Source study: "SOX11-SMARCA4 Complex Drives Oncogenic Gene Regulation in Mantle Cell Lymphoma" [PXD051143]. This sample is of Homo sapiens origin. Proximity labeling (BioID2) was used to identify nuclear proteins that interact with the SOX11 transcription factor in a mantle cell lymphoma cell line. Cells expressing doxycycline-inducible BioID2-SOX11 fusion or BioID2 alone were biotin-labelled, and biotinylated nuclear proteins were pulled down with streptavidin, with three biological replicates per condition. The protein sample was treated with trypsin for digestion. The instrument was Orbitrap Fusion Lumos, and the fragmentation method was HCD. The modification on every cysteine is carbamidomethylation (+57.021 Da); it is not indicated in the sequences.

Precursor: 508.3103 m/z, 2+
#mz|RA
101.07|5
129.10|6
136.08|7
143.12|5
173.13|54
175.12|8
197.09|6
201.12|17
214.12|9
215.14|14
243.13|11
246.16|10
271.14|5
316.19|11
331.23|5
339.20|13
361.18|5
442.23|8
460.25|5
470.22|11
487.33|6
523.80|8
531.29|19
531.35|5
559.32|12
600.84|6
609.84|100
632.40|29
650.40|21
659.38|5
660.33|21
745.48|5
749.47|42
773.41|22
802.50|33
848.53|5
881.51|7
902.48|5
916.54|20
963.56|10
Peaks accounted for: 802.50: y8; 632.40: y6; 916.54: y9; 214.12: b2; 129.10: y1-H2O; 197.09: b2-NH3; 745.48: y7; 531.35: y5; 331.23: y3; 271.14: b3
Peptide: VNGLTTVALK
How sure: confident
Other possibilities: -
Elemental formula: C45H82N12O14
Calculated monoisotopic mass: 1014.6073 Da
Share of listed intensity explained: 21%
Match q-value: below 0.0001
Protein's organism: Homo sapiens
Precursor neutral mass: 1014.606 Da